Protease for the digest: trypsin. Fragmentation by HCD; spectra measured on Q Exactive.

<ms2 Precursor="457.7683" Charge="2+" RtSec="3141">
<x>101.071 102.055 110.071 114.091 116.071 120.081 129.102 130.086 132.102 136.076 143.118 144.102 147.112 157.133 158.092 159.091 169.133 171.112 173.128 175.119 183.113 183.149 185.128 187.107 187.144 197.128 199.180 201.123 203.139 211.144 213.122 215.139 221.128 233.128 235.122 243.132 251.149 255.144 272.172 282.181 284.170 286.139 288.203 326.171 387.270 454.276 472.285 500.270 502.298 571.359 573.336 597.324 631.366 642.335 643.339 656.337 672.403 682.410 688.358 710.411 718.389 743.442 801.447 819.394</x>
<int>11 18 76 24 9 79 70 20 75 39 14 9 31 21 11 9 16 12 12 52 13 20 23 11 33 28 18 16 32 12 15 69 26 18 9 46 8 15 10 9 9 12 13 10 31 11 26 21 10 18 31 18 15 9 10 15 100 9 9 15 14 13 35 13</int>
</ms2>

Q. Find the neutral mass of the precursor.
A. Take the m/z, subtract 1.00728, multiply what remains by 2, and you get 913.522 Da.

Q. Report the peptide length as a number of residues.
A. Peptide length = 8 residues.

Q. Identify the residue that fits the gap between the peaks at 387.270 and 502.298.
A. Here the gap is 115.028, a match for aspartate (D) with its residue mass of 115.027.

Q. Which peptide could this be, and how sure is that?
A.
#1 IEVADVLR 99%

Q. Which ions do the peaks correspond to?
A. y1 175.119 | y2 288.203 | y3 387.270 | y4 502.298 | y5 573.336 | y6 672.403 | y7 801.447 | b2 243.132 | y1-NH3 158.092 | a2 215.139 | internal VAD 286.139 | imm(E) 102.055

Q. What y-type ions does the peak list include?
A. y1, y2, y3, y4, y5, y6 and y7.